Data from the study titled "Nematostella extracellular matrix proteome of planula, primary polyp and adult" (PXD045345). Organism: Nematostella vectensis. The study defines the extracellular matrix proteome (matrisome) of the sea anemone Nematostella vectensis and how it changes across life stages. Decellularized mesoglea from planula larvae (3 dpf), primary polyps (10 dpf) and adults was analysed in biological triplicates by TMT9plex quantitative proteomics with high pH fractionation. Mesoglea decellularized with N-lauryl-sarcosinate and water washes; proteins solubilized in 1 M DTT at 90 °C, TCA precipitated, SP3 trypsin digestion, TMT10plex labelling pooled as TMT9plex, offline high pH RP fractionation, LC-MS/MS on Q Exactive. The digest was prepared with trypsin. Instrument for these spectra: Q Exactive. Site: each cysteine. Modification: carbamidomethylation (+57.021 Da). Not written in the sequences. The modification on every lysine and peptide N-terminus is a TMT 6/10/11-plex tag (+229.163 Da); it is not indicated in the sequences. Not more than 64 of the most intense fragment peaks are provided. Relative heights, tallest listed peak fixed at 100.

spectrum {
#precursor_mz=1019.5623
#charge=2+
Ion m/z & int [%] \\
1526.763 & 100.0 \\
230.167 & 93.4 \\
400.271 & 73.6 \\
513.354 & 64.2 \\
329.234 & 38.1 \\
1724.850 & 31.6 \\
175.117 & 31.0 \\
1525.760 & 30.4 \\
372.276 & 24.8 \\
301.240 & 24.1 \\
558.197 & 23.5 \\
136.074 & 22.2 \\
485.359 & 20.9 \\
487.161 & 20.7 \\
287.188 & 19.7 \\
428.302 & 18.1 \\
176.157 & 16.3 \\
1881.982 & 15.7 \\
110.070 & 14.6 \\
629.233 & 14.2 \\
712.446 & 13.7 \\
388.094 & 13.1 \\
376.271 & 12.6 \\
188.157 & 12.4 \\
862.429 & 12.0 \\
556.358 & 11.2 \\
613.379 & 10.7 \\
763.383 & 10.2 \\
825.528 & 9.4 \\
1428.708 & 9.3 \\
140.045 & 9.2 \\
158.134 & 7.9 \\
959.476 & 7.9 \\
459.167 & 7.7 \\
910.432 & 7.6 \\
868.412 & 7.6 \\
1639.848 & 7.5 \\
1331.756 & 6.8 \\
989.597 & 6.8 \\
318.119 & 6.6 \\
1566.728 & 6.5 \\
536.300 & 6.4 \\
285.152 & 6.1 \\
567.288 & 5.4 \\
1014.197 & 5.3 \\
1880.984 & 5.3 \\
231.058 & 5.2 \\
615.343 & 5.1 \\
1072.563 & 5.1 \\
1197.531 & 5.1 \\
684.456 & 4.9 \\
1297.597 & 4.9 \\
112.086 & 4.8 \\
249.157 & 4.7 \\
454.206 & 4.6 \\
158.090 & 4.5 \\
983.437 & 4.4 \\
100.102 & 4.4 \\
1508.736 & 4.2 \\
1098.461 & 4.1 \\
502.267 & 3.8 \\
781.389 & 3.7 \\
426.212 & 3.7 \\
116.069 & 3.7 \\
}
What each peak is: {"y(1)": 175.117, "y(4)": 502.267, "y(8)": 959.476, "y(9)": 1072.563, "y(12)": 1428.708, "y(13)": 1525.760, "y(13)++": 763.383, "b(1)": 287.188, "b(2)": 400.271, "b(3)": 513.354, "y(1)-NH3": 158.090, "y(13)-NH3": 1508.736, "a(2)": 372.276, "a(3)": 485.359, "internal PPCV": 454.206, "internal PPCVI": 567.288, "immonium R-NH3": 112.086, "whole tag": 230.167}
Proposed peptides: {"GLLPPCVISQEIQAQR": 0.99}
Formula: C86[13C]4H153N24[15N]O26S; Explained intensity: 42%; Bond coverage: 8 of 15; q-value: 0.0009; Precursor neutral mass: 2037.110 Da; Stretches of unproven order: P5-V7, S9-I12, Q13-Q15